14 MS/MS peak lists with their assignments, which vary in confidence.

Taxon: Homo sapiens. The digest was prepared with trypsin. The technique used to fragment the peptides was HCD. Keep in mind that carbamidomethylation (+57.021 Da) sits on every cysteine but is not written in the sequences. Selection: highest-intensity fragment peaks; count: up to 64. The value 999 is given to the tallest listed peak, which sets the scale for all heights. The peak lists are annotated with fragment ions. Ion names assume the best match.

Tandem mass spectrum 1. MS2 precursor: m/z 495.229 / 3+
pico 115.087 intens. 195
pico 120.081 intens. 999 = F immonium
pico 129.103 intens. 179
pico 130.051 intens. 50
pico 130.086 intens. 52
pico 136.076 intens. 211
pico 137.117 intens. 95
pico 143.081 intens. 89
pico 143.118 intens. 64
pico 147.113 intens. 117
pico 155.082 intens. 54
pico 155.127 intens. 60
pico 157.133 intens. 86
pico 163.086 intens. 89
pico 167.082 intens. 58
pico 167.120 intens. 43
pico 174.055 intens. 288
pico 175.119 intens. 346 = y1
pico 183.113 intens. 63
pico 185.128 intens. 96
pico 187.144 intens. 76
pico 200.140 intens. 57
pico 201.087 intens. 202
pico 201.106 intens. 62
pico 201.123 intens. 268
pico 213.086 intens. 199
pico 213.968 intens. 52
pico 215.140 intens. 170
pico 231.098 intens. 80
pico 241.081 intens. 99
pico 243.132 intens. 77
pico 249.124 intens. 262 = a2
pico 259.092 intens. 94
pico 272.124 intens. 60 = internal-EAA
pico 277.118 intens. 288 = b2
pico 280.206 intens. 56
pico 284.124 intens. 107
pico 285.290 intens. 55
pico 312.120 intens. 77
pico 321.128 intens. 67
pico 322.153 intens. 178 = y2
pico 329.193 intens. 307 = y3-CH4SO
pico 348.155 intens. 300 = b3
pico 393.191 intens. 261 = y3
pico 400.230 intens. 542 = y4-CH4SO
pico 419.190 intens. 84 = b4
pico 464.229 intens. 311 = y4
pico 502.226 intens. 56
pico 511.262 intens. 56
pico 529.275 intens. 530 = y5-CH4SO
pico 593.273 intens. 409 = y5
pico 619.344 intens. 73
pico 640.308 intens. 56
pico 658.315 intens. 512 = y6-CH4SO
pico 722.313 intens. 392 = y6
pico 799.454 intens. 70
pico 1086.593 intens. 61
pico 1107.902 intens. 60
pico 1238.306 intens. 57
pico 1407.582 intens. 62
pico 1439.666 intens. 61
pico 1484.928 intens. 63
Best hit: FEAAETLEEAAM(+15.99)R (0.99)
Formula: C62H98N16O24S; Calculated mass: 1482.6661 Da; Matched intensity: 57%; Bonds covered: 9 of 12; Precursor neutral mass: 1482.665 Da

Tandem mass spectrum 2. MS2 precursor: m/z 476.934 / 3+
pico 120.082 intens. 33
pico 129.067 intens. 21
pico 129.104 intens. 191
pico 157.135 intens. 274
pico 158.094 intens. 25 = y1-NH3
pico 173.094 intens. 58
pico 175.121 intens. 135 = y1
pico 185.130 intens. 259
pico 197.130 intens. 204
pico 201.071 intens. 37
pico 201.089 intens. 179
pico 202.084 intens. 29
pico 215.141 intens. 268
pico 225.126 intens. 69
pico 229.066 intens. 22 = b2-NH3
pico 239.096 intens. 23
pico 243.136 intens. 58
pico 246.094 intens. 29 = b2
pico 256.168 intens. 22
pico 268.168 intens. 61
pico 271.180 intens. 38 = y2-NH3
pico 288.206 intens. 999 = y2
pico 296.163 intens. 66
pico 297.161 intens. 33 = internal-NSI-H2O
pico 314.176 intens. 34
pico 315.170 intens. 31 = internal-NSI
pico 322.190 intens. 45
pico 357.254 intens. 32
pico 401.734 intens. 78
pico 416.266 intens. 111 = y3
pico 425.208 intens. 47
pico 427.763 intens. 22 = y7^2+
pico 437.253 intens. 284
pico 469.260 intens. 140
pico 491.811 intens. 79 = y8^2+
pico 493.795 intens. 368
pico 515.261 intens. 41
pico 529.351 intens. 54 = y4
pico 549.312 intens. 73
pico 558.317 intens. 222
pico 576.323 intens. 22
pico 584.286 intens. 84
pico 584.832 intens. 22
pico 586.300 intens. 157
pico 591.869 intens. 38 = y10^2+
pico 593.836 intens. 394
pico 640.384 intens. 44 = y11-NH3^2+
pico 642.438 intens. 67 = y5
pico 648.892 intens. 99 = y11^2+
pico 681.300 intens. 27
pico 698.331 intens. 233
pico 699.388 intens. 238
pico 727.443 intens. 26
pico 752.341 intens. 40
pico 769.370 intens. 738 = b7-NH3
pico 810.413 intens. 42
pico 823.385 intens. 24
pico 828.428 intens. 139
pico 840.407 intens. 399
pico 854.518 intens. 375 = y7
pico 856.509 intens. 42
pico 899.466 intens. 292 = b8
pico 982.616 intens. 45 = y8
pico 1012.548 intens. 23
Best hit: MNSIKPDLIQLR via the M+1 peak (0.90)
Formula: C62H110N18O18S; Calculated mass: 1426.7966 Da; Matched intensity: 39%; Bonds covered: 9 of 11; Precursor neutral mass: 1427.780 Da (M+1 peak)

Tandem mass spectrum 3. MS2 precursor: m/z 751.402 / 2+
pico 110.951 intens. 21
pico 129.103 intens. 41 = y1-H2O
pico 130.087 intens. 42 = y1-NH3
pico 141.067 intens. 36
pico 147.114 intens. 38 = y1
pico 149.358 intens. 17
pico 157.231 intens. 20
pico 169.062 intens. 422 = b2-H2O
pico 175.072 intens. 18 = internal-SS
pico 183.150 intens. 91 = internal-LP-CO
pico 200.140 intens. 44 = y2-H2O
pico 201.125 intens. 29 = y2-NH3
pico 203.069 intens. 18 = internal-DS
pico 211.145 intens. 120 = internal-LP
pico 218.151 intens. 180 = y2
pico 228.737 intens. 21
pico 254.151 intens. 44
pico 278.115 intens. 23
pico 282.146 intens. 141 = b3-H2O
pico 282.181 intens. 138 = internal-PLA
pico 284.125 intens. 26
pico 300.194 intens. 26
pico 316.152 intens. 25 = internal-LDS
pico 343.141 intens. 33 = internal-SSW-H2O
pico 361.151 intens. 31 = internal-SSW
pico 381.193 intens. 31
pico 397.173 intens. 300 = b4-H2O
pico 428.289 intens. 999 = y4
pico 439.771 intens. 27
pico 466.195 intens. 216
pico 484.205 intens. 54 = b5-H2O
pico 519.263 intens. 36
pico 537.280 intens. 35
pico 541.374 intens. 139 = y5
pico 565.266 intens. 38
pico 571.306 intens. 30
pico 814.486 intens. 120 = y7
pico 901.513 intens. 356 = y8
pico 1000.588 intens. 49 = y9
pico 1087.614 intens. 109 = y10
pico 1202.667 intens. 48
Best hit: (+42.01)-SGLDSVSSWLPLAK (0.99)
Formula: C68H108N16O22; Calculated mass: 1500.7824 Da; Matched intensity: 84%; Bonds covered: 8 of 13; Precursor neutral mass: 1500.789 Da

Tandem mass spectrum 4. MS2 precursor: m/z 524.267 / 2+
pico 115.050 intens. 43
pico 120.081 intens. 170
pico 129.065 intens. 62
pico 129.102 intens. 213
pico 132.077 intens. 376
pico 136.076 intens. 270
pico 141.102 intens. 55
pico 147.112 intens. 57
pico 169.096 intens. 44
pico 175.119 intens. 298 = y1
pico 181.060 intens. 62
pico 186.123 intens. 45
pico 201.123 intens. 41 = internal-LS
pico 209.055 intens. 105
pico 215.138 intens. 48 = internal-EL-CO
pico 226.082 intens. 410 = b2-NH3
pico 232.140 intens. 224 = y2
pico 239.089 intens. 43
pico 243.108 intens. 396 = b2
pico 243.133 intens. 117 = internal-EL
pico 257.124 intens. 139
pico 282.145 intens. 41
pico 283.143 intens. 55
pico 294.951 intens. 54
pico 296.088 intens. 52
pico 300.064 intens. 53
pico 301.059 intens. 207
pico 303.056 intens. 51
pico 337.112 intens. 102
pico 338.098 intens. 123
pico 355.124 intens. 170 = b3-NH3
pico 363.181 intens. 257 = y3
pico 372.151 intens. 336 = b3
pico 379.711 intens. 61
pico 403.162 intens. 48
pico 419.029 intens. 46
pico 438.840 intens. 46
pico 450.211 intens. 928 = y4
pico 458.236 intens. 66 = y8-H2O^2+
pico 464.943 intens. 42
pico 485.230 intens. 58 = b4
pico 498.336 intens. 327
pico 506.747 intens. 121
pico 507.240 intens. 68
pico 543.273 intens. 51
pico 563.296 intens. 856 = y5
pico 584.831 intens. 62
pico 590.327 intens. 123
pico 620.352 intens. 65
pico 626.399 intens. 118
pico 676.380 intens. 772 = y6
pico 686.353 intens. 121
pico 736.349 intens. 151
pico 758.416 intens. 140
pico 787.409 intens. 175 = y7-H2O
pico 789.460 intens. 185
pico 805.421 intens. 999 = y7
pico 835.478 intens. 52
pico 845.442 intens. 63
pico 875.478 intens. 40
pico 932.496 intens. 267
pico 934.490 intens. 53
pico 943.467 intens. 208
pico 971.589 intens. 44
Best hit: NQELLSMGR (0.99)
Formula: C42H74N14O15S; Calculated mass: 1046.5179 Da; Matched intensity: 56%; Bonds covered: 7 of 8; Precursor neutral mass: 1046.519 Da

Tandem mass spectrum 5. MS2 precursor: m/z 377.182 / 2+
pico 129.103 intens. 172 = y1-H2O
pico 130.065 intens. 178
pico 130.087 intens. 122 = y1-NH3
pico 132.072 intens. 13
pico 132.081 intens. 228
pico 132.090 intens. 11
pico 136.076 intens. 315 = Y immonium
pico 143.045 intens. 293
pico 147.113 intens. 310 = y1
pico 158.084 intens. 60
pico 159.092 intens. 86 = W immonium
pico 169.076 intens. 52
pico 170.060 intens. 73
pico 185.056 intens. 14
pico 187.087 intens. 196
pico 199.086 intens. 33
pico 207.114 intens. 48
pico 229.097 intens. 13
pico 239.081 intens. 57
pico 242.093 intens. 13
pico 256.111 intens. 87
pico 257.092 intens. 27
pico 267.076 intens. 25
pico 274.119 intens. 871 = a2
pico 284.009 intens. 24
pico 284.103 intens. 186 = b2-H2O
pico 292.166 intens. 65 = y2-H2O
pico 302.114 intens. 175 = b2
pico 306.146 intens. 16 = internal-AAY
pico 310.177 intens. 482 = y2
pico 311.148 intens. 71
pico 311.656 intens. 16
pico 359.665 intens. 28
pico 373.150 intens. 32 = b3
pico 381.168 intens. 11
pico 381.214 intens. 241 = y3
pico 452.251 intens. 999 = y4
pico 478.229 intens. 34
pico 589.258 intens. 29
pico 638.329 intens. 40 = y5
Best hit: DWAAYK (0.98)
Formula: C36H48N8O10; Calculated mass: 752.3493 Da; Matched intensity: 72%; Bonds covered: 5 of 5; Precursor neutral mass: 752.349 Da

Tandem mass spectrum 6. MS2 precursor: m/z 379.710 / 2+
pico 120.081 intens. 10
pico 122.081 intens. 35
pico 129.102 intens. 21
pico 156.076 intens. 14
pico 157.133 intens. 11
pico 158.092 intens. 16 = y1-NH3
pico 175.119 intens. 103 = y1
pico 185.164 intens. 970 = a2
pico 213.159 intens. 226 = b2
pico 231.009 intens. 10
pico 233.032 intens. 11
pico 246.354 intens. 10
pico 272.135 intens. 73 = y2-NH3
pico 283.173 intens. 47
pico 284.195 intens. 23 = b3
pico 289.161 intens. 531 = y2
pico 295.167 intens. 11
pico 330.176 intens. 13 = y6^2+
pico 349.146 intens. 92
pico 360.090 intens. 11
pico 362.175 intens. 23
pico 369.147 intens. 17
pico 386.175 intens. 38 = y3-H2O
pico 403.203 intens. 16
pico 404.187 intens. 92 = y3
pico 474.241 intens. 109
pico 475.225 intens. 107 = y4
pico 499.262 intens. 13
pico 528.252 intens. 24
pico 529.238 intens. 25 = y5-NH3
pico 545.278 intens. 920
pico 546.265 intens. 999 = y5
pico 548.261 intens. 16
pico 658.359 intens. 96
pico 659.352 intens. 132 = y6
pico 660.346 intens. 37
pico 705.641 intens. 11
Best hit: VIAAN(+0.98)NR (0.99)
Formula: C31H55N11O11; Calculated mass: 757.4083 Da; Matched intensity: 68%; Bonds covered: 6 of 6; Precursor neutral mass: 757.405 Da

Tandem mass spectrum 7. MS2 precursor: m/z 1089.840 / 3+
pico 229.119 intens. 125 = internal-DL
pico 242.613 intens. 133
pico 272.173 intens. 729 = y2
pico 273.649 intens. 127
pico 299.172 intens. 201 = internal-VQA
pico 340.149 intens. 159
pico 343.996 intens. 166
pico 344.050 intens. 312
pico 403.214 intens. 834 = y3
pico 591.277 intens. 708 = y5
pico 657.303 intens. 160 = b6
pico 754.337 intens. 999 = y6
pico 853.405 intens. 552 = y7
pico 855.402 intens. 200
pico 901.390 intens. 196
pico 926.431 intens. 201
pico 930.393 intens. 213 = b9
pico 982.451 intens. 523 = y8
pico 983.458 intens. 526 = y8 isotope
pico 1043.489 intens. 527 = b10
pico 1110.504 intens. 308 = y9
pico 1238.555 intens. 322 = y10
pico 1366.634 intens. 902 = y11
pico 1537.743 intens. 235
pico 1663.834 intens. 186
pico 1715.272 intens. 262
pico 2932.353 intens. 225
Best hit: VAEDLESEGLMAEEVQAVQQQEVYGMMPR via the M+1 peak (0.55); alternatively VAEDLESEGLMAEEVQ(+0.98)AVQQQEVYGMMPR (0.35)
Precursor neutral mass: 3266.498 Da (M+1 peak)

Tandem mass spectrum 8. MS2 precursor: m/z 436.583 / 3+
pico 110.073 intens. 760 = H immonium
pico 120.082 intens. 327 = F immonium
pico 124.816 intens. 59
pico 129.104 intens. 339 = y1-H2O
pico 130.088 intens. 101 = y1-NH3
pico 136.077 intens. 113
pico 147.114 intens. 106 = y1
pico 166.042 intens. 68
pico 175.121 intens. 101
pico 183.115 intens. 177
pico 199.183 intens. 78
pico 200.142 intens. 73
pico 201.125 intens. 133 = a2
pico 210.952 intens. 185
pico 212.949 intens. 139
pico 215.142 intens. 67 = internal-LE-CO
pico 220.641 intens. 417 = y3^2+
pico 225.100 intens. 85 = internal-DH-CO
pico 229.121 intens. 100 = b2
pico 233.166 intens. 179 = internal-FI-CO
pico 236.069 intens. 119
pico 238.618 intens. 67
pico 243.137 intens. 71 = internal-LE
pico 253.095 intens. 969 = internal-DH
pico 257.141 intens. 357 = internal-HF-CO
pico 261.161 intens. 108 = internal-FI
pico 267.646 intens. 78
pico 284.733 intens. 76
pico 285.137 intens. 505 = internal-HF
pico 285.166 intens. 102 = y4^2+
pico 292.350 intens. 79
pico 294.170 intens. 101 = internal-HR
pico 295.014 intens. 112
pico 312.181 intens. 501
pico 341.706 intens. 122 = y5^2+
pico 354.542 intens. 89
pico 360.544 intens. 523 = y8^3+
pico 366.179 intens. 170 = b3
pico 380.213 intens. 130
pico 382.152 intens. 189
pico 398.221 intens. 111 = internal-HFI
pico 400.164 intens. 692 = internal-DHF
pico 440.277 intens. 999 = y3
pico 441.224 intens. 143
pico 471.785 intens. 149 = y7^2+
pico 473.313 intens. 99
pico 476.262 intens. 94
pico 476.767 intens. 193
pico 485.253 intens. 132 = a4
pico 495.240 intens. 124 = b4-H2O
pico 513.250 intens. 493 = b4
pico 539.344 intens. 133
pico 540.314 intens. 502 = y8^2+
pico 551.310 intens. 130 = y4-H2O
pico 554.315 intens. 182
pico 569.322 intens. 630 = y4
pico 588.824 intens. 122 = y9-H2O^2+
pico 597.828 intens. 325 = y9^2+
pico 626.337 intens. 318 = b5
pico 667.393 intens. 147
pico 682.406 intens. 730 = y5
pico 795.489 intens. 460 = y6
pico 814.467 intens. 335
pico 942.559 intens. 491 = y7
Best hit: IDHFILEHRK (0.99)
Formula: C60H94N18O15; Calculated mass: 1306.7146 Da; Matched intensity: 76%; Bonds covered: 8 of 9; Precursor neutral mass: 1306.727 Da

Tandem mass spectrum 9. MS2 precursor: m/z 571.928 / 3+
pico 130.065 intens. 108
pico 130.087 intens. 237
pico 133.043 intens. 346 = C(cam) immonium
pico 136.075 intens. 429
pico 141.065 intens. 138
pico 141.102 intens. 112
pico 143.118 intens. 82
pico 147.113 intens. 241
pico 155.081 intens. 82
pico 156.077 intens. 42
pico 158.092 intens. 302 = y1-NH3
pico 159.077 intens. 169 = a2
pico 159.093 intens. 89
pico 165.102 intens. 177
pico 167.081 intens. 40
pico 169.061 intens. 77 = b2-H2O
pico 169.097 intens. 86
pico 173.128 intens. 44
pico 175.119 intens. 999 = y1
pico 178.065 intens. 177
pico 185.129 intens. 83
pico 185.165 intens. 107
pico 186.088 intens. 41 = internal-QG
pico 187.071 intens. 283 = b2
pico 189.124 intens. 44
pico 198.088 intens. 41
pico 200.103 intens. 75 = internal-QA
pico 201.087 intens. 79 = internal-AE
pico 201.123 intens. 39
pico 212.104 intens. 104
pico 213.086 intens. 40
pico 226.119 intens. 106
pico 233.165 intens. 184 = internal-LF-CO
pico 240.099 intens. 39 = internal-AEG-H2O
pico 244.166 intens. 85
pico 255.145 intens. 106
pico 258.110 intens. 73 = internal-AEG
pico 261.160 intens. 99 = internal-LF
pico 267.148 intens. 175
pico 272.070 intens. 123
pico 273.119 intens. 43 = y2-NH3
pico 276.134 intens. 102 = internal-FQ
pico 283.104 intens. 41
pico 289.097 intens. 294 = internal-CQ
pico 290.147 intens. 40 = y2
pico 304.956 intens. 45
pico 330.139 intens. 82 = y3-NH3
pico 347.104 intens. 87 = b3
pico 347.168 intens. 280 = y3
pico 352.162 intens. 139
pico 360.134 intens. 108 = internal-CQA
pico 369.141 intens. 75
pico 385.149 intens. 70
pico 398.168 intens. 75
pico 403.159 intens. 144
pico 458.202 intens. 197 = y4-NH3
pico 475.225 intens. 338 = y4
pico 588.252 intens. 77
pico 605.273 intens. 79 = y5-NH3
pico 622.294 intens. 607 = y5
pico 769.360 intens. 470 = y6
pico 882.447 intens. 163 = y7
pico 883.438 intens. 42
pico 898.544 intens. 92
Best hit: GECQAEGVLFFQGDR via the M+1 peak (0.90)
Formula: C73H109N21O25S; Calculated mass: 1711.7624 Da; Matched intensity: 59%; Bonds covered: 9 of 14; Precursor neutral mass: 1712.762 Da (M+1 peak)

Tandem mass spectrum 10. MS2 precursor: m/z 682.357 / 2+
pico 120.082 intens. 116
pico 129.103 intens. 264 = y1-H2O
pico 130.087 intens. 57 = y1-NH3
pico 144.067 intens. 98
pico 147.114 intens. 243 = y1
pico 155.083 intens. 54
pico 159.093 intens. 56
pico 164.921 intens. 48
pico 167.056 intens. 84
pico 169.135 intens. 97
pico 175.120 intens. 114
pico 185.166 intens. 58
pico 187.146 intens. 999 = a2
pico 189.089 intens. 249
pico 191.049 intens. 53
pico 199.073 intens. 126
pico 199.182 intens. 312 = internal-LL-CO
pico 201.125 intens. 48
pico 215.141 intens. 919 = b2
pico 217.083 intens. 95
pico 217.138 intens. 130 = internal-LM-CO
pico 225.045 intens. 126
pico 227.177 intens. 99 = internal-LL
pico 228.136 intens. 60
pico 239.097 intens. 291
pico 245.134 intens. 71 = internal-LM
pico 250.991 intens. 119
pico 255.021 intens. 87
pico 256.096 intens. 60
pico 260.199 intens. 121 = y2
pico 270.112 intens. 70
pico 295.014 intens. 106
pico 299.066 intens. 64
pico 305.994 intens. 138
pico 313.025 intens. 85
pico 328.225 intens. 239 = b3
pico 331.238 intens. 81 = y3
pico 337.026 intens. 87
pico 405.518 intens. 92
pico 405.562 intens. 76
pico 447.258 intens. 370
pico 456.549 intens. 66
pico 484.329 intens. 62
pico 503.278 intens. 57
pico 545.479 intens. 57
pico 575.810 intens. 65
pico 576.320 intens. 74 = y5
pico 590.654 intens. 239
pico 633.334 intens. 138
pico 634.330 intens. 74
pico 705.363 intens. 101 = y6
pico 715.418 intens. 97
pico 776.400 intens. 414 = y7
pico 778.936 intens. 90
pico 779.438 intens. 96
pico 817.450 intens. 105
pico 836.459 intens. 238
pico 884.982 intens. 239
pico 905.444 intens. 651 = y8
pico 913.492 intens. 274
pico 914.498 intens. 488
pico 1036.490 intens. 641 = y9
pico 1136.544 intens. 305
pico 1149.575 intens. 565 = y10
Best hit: TLLMEAENMALK (0.99)
Formula: C58H102N14O19S2; Calculated mass: 1362.6887 Da; Matched intensity: 51%; Bonds covered: 9 of 11; Precursor neutral mass: 1362.699 Da

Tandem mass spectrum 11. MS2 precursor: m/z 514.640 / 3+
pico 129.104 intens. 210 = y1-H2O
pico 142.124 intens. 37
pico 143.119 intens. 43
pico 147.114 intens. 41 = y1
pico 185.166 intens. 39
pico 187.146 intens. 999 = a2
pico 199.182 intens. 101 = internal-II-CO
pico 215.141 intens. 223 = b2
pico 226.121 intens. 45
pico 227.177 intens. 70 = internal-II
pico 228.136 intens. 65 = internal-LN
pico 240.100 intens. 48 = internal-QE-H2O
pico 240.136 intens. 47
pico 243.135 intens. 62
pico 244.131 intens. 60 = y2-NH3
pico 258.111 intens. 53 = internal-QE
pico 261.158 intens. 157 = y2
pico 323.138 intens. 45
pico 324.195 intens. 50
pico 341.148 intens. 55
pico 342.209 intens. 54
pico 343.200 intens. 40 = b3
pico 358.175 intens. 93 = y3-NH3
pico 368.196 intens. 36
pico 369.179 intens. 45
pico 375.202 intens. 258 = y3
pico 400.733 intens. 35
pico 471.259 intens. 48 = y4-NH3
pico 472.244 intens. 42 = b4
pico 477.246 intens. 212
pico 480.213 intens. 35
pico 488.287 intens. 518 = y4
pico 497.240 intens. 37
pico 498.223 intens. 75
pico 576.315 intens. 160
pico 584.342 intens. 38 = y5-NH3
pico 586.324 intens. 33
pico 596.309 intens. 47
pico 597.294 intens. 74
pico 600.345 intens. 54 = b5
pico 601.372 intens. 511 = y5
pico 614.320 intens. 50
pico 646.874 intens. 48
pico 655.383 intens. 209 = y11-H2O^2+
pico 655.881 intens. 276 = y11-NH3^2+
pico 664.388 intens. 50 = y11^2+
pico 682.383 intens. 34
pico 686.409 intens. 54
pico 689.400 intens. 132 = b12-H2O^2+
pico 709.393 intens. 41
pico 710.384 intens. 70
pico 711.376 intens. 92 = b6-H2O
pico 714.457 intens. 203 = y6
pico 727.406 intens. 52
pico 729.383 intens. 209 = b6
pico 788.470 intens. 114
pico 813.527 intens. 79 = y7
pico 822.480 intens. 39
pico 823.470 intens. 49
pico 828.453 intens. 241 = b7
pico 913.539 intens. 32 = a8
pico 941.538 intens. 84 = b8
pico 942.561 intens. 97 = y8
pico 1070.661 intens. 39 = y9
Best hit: TIQEKEVIILNNK (0.99)
Formula: C68H120N18O22; Calculated mass: 1540.8825 Da; Matched intensity: 75%; Bonds covered: 11 of 12; Precursor neutral mass: 1540.898 Da

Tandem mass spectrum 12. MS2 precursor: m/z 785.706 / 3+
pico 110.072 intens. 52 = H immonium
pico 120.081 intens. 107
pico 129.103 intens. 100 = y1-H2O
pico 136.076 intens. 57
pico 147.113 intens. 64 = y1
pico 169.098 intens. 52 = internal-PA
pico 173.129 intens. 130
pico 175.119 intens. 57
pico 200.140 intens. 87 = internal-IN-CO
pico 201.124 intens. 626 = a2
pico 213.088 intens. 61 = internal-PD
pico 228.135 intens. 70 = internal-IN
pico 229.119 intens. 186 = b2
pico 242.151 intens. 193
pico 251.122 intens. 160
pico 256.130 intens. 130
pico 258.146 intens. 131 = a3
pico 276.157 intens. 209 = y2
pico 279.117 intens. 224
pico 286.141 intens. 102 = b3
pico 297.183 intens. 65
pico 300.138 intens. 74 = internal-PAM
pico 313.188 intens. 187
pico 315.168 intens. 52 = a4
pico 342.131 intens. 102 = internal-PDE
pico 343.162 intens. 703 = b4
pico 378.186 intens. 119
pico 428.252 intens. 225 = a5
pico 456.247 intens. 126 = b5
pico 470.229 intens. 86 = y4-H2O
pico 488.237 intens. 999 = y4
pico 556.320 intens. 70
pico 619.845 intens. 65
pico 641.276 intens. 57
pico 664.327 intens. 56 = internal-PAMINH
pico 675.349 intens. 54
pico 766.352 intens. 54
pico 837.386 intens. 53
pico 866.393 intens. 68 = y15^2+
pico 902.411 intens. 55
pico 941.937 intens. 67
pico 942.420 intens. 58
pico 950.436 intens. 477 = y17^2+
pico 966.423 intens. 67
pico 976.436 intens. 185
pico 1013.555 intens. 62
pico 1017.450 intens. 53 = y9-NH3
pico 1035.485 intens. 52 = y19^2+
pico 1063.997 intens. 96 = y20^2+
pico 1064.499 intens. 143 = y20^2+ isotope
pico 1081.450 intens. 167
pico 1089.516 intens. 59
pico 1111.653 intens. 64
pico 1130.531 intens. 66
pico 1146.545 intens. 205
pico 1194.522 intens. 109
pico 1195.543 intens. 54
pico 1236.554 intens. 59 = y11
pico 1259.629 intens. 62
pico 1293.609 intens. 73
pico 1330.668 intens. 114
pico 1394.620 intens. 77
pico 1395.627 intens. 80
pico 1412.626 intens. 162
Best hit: DLGGIPAMINHSDMSNTIPDEK (0.90)
Formula: C98H159N27O36S2; Calculated mass: 2354.0882 Da; Matched intensity: 59%; Bonds covered: 9 of 21; Precursor neutral mass: 2354.096 Da

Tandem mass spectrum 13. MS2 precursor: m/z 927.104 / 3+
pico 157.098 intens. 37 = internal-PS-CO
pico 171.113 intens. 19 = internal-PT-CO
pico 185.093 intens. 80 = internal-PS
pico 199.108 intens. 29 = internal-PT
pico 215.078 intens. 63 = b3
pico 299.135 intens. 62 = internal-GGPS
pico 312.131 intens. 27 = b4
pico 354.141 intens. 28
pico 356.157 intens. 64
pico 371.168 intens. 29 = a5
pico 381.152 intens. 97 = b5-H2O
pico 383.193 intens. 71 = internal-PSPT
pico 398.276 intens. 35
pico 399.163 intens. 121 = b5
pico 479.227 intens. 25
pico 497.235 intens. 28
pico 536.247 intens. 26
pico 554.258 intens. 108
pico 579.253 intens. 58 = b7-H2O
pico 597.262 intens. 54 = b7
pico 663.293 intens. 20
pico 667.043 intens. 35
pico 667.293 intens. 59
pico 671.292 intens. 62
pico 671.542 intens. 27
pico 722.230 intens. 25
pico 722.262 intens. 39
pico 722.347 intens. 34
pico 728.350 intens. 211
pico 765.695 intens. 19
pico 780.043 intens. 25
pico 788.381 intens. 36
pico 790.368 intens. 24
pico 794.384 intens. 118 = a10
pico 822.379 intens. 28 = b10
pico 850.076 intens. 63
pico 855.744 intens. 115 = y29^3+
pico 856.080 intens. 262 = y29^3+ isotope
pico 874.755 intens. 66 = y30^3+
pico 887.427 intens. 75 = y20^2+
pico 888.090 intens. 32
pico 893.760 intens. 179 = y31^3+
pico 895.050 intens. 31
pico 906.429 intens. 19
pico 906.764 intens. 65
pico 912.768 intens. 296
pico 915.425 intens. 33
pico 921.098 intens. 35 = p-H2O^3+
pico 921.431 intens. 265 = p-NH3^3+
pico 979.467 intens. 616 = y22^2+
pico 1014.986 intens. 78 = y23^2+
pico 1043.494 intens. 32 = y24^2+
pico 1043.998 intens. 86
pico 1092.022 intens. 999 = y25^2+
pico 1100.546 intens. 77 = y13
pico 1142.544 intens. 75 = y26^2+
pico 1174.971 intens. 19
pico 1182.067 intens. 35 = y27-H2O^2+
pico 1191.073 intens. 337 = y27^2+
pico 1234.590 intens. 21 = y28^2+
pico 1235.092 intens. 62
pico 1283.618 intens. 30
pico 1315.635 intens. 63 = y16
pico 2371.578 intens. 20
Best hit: (+43.01)-GGGPSPTPGAPSPSHHGSAGGGGGSSQGPALR (0.90)
Formula: C113H175N41O42; Calculated mass: 2778.2818 Da; Matched intensity: 71%; Bonds covered: 13 of 31; Precursor neutral mass: 2778.290 Da

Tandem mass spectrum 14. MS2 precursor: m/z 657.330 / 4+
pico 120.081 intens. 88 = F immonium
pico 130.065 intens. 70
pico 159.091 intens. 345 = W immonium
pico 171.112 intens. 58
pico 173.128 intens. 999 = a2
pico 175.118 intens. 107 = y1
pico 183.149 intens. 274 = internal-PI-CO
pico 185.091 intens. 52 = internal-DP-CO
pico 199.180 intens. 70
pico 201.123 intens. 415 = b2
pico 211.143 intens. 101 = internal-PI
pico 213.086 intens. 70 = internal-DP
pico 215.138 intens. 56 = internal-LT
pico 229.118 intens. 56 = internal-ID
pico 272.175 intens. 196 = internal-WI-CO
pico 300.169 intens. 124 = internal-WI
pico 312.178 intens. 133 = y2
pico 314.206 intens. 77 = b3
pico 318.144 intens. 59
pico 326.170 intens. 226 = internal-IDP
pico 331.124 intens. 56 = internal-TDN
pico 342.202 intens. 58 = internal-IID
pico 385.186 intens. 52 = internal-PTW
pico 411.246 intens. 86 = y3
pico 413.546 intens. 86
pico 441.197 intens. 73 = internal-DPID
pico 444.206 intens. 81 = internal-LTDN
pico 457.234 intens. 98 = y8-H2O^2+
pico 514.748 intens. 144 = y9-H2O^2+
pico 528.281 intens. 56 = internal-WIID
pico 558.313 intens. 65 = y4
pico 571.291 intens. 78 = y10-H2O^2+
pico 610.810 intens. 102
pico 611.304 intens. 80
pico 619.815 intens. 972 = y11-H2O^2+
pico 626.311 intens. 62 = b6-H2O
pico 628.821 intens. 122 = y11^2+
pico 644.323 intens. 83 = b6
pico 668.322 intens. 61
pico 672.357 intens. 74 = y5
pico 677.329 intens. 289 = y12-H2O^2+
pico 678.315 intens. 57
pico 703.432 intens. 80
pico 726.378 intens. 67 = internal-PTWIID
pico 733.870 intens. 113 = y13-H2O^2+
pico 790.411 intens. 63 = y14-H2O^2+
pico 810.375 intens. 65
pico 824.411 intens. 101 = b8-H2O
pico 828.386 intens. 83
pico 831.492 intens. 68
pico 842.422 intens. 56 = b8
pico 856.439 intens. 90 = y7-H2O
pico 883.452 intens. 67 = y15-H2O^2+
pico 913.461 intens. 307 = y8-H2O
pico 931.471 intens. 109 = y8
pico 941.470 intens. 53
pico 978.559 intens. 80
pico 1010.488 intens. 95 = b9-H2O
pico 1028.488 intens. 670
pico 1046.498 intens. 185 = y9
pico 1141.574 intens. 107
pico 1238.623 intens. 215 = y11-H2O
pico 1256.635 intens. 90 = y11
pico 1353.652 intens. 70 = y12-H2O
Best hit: SILTDNPTWIIDPIDGTTNFVHR via the M+1 peak (0.90)
Formula: C118H181N31O37; Calculated mass: 2624.3235 Da; Matched intensity: 80%; Bonds covered: 12 of 22; Precursor neutral mass: 2625.291 Da (M+1 peak)